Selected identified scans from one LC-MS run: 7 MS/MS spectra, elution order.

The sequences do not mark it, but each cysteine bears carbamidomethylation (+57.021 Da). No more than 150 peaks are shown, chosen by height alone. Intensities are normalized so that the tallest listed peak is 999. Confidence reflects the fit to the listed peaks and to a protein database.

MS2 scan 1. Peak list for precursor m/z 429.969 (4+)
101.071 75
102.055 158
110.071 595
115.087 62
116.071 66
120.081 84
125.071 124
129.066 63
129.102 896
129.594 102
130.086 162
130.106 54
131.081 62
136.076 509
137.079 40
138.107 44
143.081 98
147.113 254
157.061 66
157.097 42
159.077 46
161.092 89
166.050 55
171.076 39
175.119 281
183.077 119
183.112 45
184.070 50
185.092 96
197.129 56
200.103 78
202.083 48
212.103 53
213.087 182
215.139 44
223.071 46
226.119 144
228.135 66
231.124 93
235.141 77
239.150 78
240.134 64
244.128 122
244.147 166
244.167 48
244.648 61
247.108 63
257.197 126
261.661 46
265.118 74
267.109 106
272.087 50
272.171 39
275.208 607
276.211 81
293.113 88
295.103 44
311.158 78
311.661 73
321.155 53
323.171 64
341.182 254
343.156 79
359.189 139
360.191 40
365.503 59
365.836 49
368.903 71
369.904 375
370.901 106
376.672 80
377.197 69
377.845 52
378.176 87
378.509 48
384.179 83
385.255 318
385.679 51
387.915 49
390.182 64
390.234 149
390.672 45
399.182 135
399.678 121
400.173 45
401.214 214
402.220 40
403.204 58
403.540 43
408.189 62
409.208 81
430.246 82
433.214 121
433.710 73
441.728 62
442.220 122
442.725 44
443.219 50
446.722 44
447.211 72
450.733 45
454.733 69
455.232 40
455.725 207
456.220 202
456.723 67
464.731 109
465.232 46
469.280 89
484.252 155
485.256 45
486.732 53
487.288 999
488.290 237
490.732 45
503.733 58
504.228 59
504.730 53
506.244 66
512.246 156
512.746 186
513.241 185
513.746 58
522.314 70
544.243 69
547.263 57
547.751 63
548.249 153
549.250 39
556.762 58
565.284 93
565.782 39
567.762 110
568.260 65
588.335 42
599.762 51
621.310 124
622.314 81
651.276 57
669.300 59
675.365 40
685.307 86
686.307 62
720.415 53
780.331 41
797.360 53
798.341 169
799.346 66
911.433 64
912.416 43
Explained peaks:
101.071: a1
102.055: imm E
110.071: imm H
120.081: b2-H2O(2+)
129.102: y1-H2O
129.594: y2-NH3(2+)
130.086: y1-NH3
130.106: y1-H2O isotope
136.076: imm Y
137.079: imm Y isotope
138.107: y2(2+)
147.113: y1
184.070: int NS-H2O
185.092: int PD-CO
202.083: int NS
213.087: int PD
228.135: int LN
235.141: y4-H2O(2+)
239.150: b2-H2O
240.134: b2-NH3
244.128: int DK
244.147: y4(2+)
244.648: y4(2+) isotope
257.197: y2-H2O
265.118: int EY-CO
267.109: int HE
275.208: y2
276.211: y2 isotope
293.113: int EY
341.182: int PDK
377.197: b3-NH3
390.234: y3
399.182: b6-H2O(2+)
399.678: b6-NH3(2+)
408.189: b6(2+)
455.725: b7-H2O(2+)
456.220: b7-NH3(2+)
456.723: b7-NH3(2+) isotope
464.731: b7(2+)
465.232: b7(2+) isotope
469.280: y4-H2O
487.288: y4
488.290: y4 isotope
512.746: b8-H2O(2+)
513.241: b8-NH3(2+)
513.746: b8-NH3(2+) isotope
588.335: y5
669.300: b5-NH3
675.365: y6
797.360: b6-H2O
798.341: b6-NH3
799.346: b6-NH3 isotope
911.433: b7-NH3
Call: QKHEYELNSTPDKK, probability 90%
Molecular formula: C74H117N21O26; Monoisotopic mass: 1715.8479 Da; Source protein: Protein TASOR (TASOR, Q9UK61); Taxon: Homo sapiens

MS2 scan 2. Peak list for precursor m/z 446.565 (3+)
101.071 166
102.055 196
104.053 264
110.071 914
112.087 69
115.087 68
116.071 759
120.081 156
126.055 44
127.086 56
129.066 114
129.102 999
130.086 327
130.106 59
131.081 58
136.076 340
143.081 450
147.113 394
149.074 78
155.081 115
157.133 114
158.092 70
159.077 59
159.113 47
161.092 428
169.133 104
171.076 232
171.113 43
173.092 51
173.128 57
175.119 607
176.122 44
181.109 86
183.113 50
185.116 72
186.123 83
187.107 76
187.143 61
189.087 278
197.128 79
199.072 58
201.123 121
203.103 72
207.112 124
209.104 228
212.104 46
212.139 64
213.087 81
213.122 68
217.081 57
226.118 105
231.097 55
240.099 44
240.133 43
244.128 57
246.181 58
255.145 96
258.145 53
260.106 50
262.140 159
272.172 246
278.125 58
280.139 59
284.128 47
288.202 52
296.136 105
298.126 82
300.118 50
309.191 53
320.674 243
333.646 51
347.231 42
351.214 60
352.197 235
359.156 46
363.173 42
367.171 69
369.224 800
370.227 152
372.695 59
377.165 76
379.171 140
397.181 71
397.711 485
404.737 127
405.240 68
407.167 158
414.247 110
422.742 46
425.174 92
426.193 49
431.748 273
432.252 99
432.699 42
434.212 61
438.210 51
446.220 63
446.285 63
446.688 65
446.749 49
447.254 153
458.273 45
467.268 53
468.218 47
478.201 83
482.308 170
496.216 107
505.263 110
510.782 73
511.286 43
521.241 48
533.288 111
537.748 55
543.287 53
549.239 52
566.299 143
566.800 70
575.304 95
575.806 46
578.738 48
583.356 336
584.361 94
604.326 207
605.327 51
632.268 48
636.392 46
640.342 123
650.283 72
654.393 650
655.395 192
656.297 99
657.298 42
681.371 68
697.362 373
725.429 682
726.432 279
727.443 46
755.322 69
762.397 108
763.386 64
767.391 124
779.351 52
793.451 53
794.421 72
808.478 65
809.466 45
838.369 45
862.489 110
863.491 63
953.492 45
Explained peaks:
102.055: imm E
110.071: imm H
112.087: imm R-NH3
158.092: y1-NH3
161.092: a2
171.076: b2-H2O
175.119: y1
176.122: y1 isotope
185.116: y3(2+)
189.087: b2
226.118: int AAT-H2O
244.128: int AAT
255.145: y2-NH3
272.172: y2
278.125: int SAH-H2O
280.139: int AHA
296.136: int SAH
298.126: b6-H2O(2+)
300.118: b3-H2O
333.646: b7-H2O(2+)
351.214: y3-H2O
352.197: y3-NH3
367.171: int SAHA
369.224: y3
370.227: y3 isotope
422.742: y8-H2O(2+)
425.174: int ESAH
431.748: y8(2+)
432.252: y8(2+) isotope
467.268: y9(2+)
482.308: y4
510.782: y10(2+)
511.286: y10(2+) isotope
566.299: y11-H2O(2+)
566.800: y11-H2O(2+) isotope
575.304: y11(2+)
575.806: y11(2+) isotope
583.356: y5
584.361: y5 isotope
654.393: y6
655.395: y6 isotope
725.429: y7
726.432: y7 isotope
838.369: b9-H2O
862.489: y8
863.491: y8 isotope
Call: STESAHAATLPPR, probability 99%
Molecular formula: C56H92N18O20; Monoisotopic mass: 1336.6735 Da; Source protein: Spectrin beta chain, non-erythrocytic 2 (SPTBN2, O15020); Taxon: Homo sapiens
Probable second peptide in the scan: VPGPEAAPR (2+, m/z 447.25): b2 197.128, y4 414.247, y5 543.287, y6 640.342, y7 697.362

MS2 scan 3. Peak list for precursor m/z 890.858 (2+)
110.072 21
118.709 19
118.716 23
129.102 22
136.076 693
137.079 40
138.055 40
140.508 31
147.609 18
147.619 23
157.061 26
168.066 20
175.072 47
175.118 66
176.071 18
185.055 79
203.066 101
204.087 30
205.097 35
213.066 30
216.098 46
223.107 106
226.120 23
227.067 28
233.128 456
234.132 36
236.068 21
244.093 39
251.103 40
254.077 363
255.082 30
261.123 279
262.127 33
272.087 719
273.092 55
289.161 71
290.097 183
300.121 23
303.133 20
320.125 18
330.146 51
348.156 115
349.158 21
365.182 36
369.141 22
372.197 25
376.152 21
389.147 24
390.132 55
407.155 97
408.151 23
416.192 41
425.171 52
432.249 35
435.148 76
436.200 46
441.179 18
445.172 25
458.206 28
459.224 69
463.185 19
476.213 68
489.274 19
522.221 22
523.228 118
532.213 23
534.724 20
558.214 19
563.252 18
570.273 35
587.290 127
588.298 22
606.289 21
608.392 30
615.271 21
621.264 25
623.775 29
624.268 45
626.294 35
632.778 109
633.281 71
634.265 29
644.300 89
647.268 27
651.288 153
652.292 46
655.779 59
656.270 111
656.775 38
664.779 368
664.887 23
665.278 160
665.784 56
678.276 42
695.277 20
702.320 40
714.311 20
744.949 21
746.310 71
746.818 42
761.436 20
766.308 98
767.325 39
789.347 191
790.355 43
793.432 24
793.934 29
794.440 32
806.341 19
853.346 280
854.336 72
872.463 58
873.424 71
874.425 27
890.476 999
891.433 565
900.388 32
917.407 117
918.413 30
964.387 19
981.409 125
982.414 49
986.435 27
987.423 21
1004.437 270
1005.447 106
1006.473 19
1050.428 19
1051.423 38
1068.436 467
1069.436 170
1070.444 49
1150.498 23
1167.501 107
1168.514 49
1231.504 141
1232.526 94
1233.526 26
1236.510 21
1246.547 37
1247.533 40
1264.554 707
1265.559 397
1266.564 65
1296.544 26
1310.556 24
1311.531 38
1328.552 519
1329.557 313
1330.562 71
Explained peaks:
136.076: imm Y
137.079: imm Y isotope
175.072: a2
175.118: y1
185.055: b2-H2O
203.066: b2
216.098: int SQ
223.107: int SY-CO
233.128: int YP-CO
234.132: int YP-CO isotope
244.093: int DQ
251.103: int SY
261.123: int YP
262.127: int YP isotope
272.087: b3-H2O
273.092: b3-H2O isotope
289.161: y2
290.097: b3
330.146: int SYP-H2O
348.156: int SYP
349.158: int SYP isotope
372.197: y3-CH4SO
435.148: b4-H2O
436.200: y3
476.213: int PYSQ
523.228: y4
534.724: y9(2+)
587.290: y5-CH4SO
588.298: y5-CH4SO isotope
632.778: y11-CH4SO(2+)
633.281: y11-CH4SO(2+) isotope
634.265: y5-NH3
651.288: y5
652.292: y5 isotope
655.779: y11-H2O(2+)
656.270: y11-NH3(2+)
656.775: y11-NH3(2+) isotope
664.779: y11(2+)
665.278: y11(2+) isotope
665.784: y11(2+) 2nd isotope
678.276: int PYSQSD
702.320: y6-CH4SO
714.311: y12-CH4SO(2+)
746.310: y12(2+)
746.818: y12(2+) isotope
766.308: y6
789.347: y7-CH4SO
790.355: y7-CH4SO isotope
853.346: y7
917.407: y8-CH4SO
918.413: y8-CH4SO isotope
964.387: y8-NH3
981.409: y8
982.414: y8 isotope
1004.437: y9-CH4SO
1005.447: y9-CH4SO isotope
1050.428: y9-H2O
1068.436: y9
1069.436: y9 isotope
1070.444: y9 2nd isotope
1167.501: y10-CH4SO
1168.514: y10-CH4SO isotope
1231.504: y10
1264.554: y11-CH4SO
1265.559: y11-CH4SO isotope
1266.564: y11-CH4SO 2nd isotope
1310.556: y11-H2O
1311.531: y11-NH3
1328.552: y11
1329.557: y11 isotope
1330.562: y11 2nd isotope
Call: DSSYPYSQSDQSM(ox)NR, probability 99%
Molecular formula: C71H105N21O31S; Monoisotopic mass: 1779.7006 Da; Source protein: BAG family molecular chaperone regulator 4 (BAG4, O95429); Taxon: Homo sapiens

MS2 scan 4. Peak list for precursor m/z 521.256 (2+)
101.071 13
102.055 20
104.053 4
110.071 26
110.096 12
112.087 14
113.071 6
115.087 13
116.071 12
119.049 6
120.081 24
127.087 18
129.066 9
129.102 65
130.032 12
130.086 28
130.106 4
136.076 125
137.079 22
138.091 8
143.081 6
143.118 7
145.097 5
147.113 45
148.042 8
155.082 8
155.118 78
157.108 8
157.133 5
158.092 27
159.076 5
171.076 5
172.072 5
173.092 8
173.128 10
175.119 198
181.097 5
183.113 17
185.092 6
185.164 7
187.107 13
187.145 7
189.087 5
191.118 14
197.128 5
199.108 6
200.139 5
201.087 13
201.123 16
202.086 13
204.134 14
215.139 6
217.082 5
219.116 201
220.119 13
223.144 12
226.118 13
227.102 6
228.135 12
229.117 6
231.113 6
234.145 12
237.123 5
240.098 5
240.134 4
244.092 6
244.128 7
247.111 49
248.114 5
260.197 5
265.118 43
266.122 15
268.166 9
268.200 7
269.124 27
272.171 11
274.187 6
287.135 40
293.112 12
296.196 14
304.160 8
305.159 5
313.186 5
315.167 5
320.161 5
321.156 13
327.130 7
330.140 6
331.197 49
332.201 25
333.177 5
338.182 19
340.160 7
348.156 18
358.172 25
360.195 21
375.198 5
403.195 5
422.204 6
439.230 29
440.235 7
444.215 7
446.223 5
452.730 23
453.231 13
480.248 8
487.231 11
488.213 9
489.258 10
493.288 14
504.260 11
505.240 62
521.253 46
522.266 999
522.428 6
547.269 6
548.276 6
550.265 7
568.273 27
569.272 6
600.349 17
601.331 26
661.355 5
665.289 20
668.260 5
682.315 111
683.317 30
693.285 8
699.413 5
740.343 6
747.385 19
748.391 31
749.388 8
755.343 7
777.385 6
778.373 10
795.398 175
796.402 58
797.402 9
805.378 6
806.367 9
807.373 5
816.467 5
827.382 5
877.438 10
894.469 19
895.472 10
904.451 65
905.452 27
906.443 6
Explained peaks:
102.055: imm E
104.053: imm M
112.087: imm R-NH3
136.076: imm Y
137.079: imm Y isotope
157.108: y1-H2O
158.092: y1-NH3
175.119: y1
183.113: b2-CH4SO
200.139: int LN-CO
219.116: a2
220.119: a2 isotope
228.135: int LN
237.123: int TY-CO
244.092: int NE
247.111: b2
248.114: b2 isotope
265.118: int TY
266.122: int TY isotope
296.196: b3-CH4SO
321.156: y2-NH3
338.182: y2
360.195: b3
422.204: y3-NH3
439.230: y3
440.235: y3 isotope
489.258: p-CH4SO(2+)
521.253: p(2+)
550.265: y4-H2O
568.273: y4
569.272: y4 isotope
665.289: y5-NH3
682.315: y5
683.317: y5 isotope
777.385: y6-H2O
778.373: y6-NH3
795.398: y6
796.402: y6 isotope
797.402: y6 2nd isotope
877.438: y7-NH3
894.469: y7
895.472: y7 isotope
Call: M(ox)VLNETYR, probability 99%
Molecular formula: C44H72N12O15S; Monoisotopic mass: 1040.4961 Da; Source protein: CCR4-NOT transcription complex subunit 1 (CNOT1, A5YKK6); Taxon: Homo sapiens

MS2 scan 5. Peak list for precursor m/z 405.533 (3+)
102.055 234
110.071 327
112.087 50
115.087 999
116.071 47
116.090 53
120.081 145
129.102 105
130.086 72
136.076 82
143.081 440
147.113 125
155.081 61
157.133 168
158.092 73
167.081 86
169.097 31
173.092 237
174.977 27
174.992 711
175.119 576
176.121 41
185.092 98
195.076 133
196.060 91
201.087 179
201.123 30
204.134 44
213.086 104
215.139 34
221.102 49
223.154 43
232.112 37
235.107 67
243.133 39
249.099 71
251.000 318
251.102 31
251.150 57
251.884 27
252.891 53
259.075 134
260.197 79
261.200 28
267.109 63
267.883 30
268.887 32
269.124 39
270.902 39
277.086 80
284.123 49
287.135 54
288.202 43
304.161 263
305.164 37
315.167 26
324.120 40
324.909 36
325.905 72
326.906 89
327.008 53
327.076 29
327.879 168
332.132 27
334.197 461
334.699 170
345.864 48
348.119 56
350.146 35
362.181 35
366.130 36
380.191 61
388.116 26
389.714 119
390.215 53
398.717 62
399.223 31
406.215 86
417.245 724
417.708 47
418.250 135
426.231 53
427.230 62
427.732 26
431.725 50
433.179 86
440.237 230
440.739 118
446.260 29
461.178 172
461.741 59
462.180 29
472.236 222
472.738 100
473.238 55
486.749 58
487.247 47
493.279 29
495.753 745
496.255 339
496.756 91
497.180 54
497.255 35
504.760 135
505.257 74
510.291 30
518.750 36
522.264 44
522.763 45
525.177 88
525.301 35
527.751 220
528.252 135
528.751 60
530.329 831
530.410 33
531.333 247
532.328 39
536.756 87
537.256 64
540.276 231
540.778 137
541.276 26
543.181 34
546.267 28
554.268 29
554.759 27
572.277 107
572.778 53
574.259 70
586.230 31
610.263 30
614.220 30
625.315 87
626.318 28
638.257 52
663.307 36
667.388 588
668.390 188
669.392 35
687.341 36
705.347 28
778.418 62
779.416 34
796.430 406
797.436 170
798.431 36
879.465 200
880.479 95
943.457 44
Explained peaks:
102.055: imm E
110.071: imm H
112.087: imm R-NH3
115.087: a2
116.090: a2 isotope
143.081: b2
158.092: y1-NH3
173.092: int AE-CO
175.119: y1
176.121: y1 isotope
201.087: int AE
215.139: int LE-CO
223.154: int HL-CO
243.133: int LE
249.099: int EH-H2O
251.150: int HL
259.075: int EM(ox)-H2O
267.109: int EH
277.086: int EM(ox)
287.135: y2-NH3
304.161: y2
305.164: y2 isotope
334.197: y5(2+)
334.699: y5(2+) isotope
348.119: int AEM(ox)
362.181: int EHL-H2O
380.191: int EHL
389.714: y6-H2O(2+)
390.215: y6-H2O(2+) isotope
398.717: y6(2+)
399.223: y6(2+) isotope
417.245: y3
418.250: y3 isotope
440.237: y7-CH4SO(2+)
440.739: y7-CH4SO(2+) isotope
472.236: y7(2+)
472.738: y7(2+) isotope
473.238: y7(2+) 2nd isotope
493.279: int EHLL
504.760: y8-CH4SO(2+)
505.257: y8-CH4SO(2+) isotope
527.751: y8-H2O(2+)
528.252: y8-H2O(2+) isotope
528.751: y8-H2O(2+) 2nd isotope
530.329: y4
531.333: y4 isotope
536.756: y8(2+)
537.256: y8(2+) isotope
540.276: y9-CH4SO(2+)
540.778: y9-CH4SO(2+) isotope
541.276: y9-CH4SO(2+) 2nd isotope
572.277: y9(2+)
572.778: y9(2+) isotope
667.388: y5
668.390: y5 isotope
669.392: y5 2nd isotope
778.418: y6-H2O
779.416: y6-H2O isotope
796.430: y6
797.436: y6 isotope
879.465: y7-CH4SO
943.457: y7
Call: AAEM(ox)EHLLER, probability 99%
Molecular formula: C50H83N15O18S; Monoisotopic mass: 1213.5761 Da; Source protein: E3 ubiquitin-protein ligase synoviolin (SYVN1, Q86TM6); Taxon: Homo sapiens

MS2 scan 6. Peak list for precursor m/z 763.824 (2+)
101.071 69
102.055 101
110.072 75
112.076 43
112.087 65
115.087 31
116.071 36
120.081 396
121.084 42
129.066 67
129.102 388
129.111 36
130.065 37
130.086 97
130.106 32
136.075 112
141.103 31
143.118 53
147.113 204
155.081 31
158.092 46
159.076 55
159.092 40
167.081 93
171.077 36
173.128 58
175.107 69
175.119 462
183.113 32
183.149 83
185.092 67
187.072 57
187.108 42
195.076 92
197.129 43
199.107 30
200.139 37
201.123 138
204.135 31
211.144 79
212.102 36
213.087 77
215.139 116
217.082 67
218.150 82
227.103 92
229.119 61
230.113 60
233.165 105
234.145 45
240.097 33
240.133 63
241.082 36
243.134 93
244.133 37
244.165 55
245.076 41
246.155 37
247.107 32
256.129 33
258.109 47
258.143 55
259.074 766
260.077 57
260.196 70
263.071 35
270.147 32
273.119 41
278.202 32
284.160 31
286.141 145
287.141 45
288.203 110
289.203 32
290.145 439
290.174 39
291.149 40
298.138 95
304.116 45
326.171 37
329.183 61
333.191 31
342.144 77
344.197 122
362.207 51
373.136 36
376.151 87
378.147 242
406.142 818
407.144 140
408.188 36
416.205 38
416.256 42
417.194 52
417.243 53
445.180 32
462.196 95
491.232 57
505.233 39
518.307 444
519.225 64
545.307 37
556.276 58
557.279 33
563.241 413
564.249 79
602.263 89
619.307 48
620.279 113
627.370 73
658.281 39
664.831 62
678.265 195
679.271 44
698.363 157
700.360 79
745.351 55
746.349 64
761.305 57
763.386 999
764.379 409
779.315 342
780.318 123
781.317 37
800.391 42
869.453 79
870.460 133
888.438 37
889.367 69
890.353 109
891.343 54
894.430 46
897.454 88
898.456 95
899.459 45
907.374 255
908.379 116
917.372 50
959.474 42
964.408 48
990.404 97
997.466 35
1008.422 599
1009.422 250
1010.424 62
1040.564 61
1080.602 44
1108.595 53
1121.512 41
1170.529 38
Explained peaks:
101.071: imm Q
112.087: imm R-NH3
120.081: imm F
121.084: imm F isotope
158.092: y1-NH3
159.076: int TG
175.119: y1
195.076: b2-CH4SO
197.129: int LT-H2O
212.102: int TQ-H2O
215.139: int LT
217.082: int TD
230.113: int TQ
259.074: b2
260.077: b2 isotope
273.119: y2-NH3
290.145: y2
291.149: y2 isotope
342.144: b3-CH4SO
344.197: int FLT-H2O
362.207: int FLT
378.147: a3
406.142: b3
407.144: b3 isotope
445.180: y8-H2O(2+)
462.196: y4
491.232: a4
519.225: b4
556.276: b5-CH4SO
557.279: b5-CH4SO isotope
563.241: y5
564.249: y5 isotope
602.263: b5-H2O
620.279: b5
678.265: y6
679.271: y6 isotope
761.305: y7-H2O
779.315: y7
780.318: y7 isotope
781.317: y7 2nd isotope
889.367: y8-H2O
890.353: y8-NH3
907.374: y8
908.379: y8 isotope
964.408: b8
990.404: y9-H2O
1008.422: y9
1009.422: y9 isotope
1010.424: y9 2nd isotope
1121.512: y10
Call: (pyro)-QM(ox)FLTQTDTGDDR, probability 99%
Molecular formula: C62H95N17O26S; Monoisotopic mass: 1525.6355 Da; Source protein: DNA-dependent protein kinase catalytic subunit (PRKDC, P78527); Taxon: Homo sapiens

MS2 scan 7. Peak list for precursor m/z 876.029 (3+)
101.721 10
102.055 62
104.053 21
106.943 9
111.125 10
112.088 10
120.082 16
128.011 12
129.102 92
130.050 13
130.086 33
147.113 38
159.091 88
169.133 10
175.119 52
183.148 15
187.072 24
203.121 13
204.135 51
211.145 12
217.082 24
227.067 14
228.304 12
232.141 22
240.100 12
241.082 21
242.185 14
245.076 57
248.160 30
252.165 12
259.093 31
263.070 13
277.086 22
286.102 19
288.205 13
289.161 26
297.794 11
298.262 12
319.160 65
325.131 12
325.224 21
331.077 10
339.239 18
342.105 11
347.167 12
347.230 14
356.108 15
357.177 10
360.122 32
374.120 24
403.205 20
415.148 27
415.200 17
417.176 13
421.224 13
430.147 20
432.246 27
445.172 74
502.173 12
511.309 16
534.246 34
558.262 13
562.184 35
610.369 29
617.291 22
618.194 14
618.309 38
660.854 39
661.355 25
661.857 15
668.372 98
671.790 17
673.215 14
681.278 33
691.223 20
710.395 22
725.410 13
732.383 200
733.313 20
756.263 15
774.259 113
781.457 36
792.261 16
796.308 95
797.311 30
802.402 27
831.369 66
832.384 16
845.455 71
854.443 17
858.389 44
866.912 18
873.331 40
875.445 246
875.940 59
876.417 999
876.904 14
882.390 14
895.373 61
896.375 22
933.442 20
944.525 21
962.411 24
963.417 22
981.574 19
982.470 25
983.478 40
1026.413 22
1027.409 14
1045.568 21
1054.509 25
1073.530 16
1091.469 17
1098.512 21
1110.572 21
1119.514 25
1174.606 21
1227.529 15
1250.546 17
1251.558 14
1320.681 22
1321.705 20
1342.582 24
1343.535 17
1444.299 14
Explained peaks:
102.055: imm E
104.053: imm M
112.088: imm R-NH3
159.091: imm W
175.119: y1
289.161: y2
325.224: b3
356.108: int DEE-H2O
374.120: int DEE
403.205: y3
511.309: b4
534.246: y4
610.369: b5
671.790: b11(2+)
681.278: y5
725.410: b6
756.263: y12-NH3(2+)
796.308: y6
797.311: y6 isotope
854.443: b7
895.373: y7
896.375: y7 isotope
983.478: b8
1026.413: y8
1027.409: y8 isotope
1091.469: y9-CH4SO
1098.512: b9
1227.529: b10
1342.582: b11
Call: KPVWVDEEDEDEEMVDM(ox)MNNR, probability 95%
Molecular formula: C107H164N28O43S3; Monoisotopic mass: 2625.0669 Da; Source protein: U3 small nucleolar RNA-associated protein 18 homolog (UTP18, Q9Y5J1); Taxon: Homo sapiens
Probable second peptide in the scan: DAEDAMDAMDGAVLDGR (2+, m/z 876.37): b2 187.072, y2 232.141, y3 347.167, y8 802.402, y9 933.442, y11 1119.514, y12 1250.546

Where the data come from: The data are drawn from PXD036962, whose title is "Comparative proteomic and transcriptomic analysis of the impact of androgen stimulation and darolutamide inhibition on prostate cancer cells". Organism of origin: Homo sapiens. Sample conditions: strain: VCaP; material: prostate cancer cell line. Cleaved with trypsin. Tandem mass spectra were obtained on Q Exactive Plus by means of HCD fragmentation.